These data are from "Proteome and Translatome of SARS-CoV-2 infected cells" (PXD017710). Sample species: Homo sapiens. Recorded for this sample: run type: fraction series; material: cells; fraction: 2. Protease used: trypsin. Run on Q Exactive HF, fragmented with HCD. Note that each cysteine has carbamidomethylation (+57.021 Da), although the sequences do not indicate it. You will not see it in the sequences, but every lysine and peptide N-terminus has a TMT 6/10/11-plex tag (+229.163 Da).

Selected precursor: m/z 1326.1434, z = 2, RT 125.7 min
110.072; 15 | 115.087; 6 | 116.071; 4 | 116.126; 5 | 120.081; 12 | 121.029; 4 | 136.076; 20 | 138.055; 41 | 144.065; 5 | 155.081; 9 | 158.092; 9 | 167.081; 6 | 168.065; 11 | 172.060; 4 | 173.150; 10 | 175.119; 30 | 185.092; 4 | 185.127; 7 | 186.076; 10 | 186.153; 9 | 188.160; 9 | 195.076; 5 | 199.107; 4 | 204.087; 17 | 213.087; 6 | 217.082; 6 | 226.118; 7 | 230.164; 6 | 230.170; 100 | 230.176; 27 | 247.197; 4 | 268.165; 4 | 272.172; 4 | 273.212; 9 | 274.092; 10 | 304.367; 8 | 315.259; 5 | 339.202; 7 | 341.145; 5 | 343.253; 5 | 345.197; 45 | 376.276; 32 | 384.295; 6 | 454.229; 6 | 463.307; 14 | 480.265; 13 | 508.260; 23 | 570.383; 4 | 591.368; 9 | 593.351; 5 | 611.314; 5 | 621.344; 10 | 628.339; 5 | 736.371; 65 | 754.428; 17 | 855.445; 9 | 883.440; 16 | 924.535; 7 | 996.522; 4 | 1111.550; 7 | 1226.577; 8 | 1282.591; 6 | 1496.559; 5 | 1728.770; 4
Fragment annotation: 376.276 [y1], 463.307 [y2], 591.368 [y3], 754.428 [y4], 924.535 [y6], 345.197 [b1], 508.260 [b2], 621.344 [b3], 736.371 [b4], 883.440 [b5], 996.522 [b6], 1111.550 [b7], 1226.577 [b8], 480.265 [a2], 593.351 [a3], 855.445 [a5], 120.081 [imm. F], 136.076 [imm. Y], 230.170 [cleaved tag]
Candidates, best first:
1. DYLDFLDDEEDQGIYQSK [very strong]
Modifications: only the fixed ones
Elemental formula: C112[13C]8H177N23[15N]2O42
Error: +1.1 ppm
Explained intensity: 52%
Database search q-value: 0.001
From protein: DNA replication licensing factor MCM3 (MCM3, P25205)
Protein positions: 18-35
Neutral mass: 2650.272 Da
Residues whose order the peaks leave open: E9-Q12, G13-I14